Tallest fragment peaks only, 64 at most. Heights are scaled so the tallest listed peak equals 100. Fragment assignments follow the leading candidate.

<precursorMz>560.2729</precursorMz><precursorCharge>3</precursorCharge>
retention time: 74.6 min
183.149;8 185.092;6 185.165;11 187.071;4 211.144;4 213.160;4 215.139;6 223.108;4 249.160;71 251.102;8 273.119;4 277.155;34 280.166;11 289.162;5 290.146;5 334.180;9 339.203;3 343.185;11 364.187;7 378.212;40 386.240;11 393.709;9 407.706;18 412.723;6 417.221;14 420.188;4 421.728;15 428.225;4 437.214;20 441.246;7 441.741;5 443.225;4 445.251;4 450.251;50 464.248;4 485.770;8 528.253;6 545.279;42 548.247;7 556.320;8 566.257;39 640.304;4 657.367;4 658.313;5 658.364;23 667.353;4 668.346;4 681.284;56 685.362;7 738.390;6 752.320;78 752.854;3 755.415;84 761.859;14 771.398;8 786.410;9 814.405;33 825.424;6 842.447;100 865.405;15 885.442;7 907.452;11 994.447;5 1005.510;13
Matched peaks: 290.146 -> y2 +DR, 437.214 -> y3 +F, 566.257 -> y4 +E, 681.284 -> y5 +D, 752.320 -> y6 +A, 865.405 -> y7 +I, 994.447 -> y8 +E, 761.859 -> y12++, 428.225 -> b4, 556.320 -> b5 +K, 685.362 -> b6 +E, 343.185 -> b6++, 814.405 -> b7 +E, 407.706 -> b7++, 464.248 -> b8++ +I, 752.854 -> b13++, 273.119 -> y2-NH3, 420.188 -> y3-NH3, 548.247 -> y4-H2O, 667.353 -> b6-H2O, 334.180 -> b6-H2O++, 657.367 -> a6, 786.410 -> a7
First choice: GVDRKEEIADEFDR - secure, 99%
Modified residues: none | Formula: C70H111N21O27 | Mass error: +0.6 ppm | Explained intensity: 35% | Source protein: S-adenosylmethionine synthase (metK, Q8KEG7) | Neutral mass: 1677.797 Da | Order not shown by the fragments: G1-V2, D3-R4
Probable co-eluting peptide: LYSPLQQNR/2 at m/z 559.80, with 277.155 -> b2, 289.162 -> y2, 364.187 -> b3, 417.221 -> y3, 545.279 -> y4, 658.364 -> y5, 755.415 -> y6, 842.447 -> y7, 1005.510 -> y8

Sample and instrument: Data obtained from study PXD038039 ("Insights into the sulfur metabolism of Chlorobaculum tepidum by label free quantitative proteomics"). The material is from Chlorobaculum tepidum TLS. Sample details: material: whole cell lysate; time: 20 hours post incubation. The digest was prepared with trypsin. The spectra were recorded with HCD fragmentation.